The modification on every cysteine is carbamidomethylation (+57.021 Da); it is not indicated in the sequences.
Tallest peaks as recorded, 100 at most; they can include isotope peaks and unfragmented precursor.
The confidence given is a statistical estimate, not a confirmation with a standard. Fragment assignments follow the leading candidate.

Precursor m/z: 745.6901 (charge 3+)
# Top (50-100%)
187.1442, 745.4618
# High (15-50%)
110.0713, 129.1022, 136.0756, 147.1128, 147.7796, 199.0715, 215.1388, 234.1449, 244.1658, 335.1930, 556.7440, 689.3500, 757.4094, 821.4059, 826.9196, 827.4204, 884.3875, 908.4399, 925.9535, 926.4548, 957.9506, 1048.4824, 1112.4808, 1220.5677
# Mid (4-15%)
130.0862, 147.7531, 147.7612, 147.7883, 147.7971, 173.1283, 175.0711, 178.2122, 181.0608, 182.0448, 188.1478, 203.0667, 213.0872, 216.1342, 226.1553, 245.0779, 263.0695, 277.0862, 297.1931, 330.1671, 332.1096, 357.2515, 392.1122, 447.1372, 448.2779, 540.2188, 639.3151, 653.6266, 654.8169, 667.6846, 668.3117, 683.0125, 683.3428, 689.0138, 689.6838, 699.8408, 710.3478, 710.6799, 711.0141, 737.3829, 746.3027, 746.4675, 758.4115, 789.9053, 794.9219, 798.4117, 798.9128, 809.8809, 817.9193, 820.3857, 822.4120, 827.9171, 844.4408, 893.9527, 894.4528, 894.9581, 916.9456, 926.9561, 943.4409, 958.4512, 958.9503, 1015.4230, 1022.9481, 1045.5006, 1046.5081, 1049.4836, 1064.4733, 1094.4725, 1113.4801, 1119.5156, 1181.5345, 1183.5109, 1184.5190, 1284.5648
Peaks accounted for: nothing assigned
Proposed peptide: not identified
Neutral mass: 2234.048 Da

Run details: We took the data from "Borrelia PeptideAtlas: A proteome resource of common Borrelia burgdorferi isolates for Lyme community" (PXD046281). The biological source of the sample is Borreliella burgdorferi. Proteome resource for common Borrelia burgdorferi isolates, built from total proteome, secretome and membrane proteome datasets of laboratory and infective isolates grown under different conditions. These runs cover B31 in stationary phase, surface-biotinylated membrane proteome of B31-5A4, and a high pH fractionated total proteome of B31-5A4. Cultured spirochetes; membrane proteins enriched by surface biotinylation, total proteome fractionated by high pH reversed-phase chromatography; tryptic digests analysed by LC-MS/MS (Q Exactive and other instruments). Sample conditions: run type: fraction series; strain: B31-5A4; extract: total proteome, high pH reversed-phase fractionation; fraction: fraction 7.